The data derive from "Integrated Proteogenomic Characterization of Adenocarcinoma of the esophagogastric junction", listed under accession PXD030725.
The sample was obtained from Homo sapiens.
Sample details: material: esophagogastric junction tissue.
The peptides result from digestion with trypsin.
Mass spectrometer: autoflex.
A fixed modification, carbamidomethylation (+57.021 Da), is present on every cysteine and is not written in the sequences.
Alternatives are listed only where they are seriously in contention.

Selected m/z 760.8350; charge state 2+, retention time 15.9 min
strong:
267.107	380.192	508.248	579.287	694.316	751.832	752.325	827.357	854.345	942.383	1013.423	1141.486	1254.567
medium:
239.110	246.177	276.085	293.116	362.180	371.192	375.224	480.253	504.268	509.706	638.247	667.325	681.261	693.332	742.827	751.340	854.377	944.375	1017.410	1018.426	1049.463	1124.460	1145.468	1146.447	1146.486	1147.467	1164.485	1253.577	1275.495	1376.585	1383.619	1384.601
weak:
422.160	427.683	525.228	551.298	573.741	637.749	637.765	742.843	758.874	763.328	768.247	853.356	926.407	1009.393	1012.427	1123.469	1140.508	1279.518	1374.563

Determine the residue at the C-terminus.
Lysine, i.e. K.

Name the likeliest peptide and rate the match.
{"HELQAN[+0.9840]CYEEVK": "99%"}

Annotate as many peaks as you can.
b2 (267.107), y6 (827.357), precursor-NH3++ (752.325), y10 (1254.567), b6 (694.316), b5 (579.287), b3 (380.192), b7 (854.345), y7 (942.383), b4 (508.248), y8 (1013.423), y9 (1141.486), precursor-H2O++ (751.832), b10++ (638.247), b9 (1146.447), a2 (239.110), y11 (1383.619), b3-H2O (362.180), y4 (504.268), y9-NH3 (1124.460), y5 (667.325), b10 (1275.495), y3 (375.224), y2 (246.177), ELQ internal (371.192), a4 (480.253), b8 (1017.410), b11 (1374.563), b7++ (427.683), y9-H2O (1123.469)

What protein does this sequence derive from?
Cofilin-1 (CFL1, P23528), residues 133 to 144.